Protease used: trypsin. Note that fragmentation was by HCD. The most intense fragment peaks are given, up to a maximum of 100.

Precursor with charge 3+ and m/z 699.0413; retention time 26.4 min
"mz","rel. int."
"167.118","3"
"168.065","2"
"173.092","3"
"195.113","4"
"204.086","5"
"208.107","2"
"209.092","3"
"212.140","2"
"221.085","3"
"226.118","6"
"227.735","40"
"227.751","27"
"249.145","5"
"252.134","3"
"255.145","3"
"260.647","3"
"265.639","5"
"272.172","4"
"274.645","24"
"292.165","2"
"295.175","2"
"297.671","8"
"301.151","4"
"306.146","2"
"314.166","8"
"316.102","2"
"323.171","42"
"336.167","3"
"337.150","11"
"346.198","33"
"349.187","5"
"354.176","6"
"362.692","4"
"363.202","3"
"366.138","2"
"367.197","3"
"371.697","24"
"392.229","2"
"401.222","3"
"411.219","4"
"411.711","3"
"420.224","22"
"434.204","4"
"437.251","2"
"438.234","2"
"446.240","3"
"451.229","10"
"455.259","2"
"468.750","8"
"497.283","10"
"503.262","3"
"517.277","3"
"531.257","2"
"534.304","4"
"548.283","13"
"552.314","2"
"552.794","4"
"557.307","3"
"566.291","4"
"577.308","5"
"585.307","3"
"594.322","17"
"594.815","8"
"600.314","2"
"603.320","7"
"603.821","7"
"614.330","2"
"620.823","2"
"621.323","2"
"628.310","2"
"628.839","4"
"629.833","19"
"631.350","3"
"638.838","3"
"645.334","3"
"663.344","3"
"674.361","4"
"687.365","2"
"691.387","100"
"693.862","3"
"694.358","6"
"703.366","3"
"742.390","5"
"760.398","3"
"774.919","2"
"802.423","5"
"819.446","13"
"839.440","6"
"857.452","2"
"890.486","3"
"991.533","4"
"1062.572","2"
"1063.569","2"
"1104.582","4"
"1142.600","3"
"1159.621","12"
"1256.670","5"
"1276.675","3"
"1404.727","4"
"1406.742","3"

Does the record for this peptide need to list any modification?
None.

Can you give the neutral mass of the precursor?
The m/z less the proton mass (1.00728), all multiplied by 3, is 2094.102 Da.

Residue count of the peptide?
A total of 21 residues.

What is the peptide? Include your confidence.
QPQPPPPPPPATAQPPPGAPR
ID confidence: probable, 95%

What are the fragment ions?
167.118: internal PP-CO
173.092: internal AT
195.113: internal PP
208.107: b2-H2O
209.092: b2-NH3
226.118: b2
249.145: y5++
252.134: internal PPG
255.145: y2-NH3
272.172: y2
292.165: internal PPP
297.671: y6++
301.151: internal TAQ
323.171: internal PQP
336.167: b3-H2O
337.150: b3-NH3
346.198: y7++
349.187: internal PPPG
354.176: b3
363.202: internal PPPA
367.197: internal PPAT
420.224: internal PQPP
434.204: b4-NH3
438.234: internal PPATA
451.229: b4
497.283: y5
517.277: internal PQPPP
531.257: b5-NH3
548.283: b5
557.307: internal PPPPPA
566.291: internal PPATAQ
577.308: y6-NH3
614.330: internal PQPPPP
628.310: b6-NH3
628.839: y13++
645.334: b6
674.361: y7-NH3
691.387: y7
742.390: b7
802.423: y8-NH3
819.446: y8
839.440: b8
890.486: y9
991.533: y10
1062.572: y11
1063.569: y11 M+1
1104.582: b11
1142.600: y12-NH3
1159.621: y12
1256.670: y13
1276.675: b13
1404.727: b14

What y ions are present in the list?
y2, y5, y6, y7, y8, y9, y10, y11, y12 and y13.

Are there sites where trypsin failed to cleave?
Zero missed sites.

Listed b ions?
b2, b3, b4, b5, b6, b7, b8, b11, b13 and b14.

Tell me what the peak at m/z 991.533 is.
The peak at m/z 991.533 is assigned to y10, which represents the last 10 residues (TAQPPPGAPR), charge 1+.